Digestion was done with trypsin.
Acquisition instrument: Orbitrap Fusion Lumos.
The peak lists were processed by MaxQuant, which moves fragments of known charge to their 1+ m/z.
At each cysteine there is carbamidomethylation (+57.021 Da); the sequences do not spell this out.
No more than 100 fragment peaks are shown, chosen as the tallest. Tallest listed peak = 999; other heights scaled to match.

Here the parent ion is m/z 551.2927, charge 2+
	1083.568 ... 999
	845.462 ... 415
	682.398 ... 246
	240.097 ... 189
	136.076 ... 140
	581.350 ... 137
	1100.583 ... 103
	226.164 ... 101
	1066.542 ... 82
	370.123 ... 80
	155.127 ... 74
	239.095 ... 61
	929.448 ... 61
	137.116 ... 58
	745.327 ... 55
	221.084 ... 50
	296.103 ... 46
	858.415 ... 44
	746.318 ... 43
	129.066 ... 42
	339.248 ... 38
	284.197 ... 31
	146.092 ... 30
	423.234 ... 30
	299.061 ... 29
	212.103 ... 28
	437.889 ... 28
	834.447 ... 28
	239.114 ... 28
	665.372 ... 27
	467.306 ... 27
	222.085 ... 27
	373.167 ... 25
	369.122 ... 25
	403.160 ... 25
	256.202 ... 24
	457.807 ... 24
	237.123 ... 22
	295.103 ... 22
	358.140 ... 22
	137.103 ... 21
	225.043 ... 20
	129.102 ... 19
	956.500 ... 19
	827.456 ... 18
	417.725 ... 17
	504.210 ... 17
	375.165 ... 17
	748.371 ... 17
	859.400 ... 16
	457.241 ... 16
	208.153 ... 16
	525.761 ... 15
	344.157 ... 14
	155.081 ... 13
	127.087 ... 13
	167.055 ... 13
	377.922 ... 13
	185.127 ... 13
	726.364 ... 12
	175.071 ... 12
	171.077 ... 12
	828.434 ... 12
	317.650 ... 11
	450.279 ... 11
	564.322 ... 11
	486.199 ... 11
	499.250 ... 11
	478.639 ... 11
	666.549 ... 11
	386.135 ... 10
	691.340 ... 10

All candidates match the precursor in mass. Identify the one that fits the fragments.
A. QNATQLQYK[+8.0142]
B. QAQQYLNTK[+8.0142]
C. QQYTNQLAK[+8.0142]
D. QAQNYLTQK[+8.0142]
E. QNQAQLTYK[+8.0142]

C, i.e. QQYTNQLAK[+8.0142].

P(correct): 99%
Fragment assignments:
136.076: imm Y
137.116: y1-H2O
155.127: y1
185.127: internal-LA
208.153: y2-H2O
226.164: y2
239.114: b2-H2O
240.097: b2-NH3
339.248: y3
344.157: internal-TNQ
403.160: b3-NH3
423.234: y7 2+
450.279: y4-NH3
457.241: internal-TNQL
467.306: y4
504.210: b4-NH3
564.322: y5-NH3
581.350: y5
665.372: y6-NH3
682.398: y6
745.327: b6-H2O
827.456: y7-H2O
828.434: y7-NH3
845.462: y7
858.415: b7-H2O
859.400: b7-NH3
929.448: b8-H2O
956.500: y8-NH3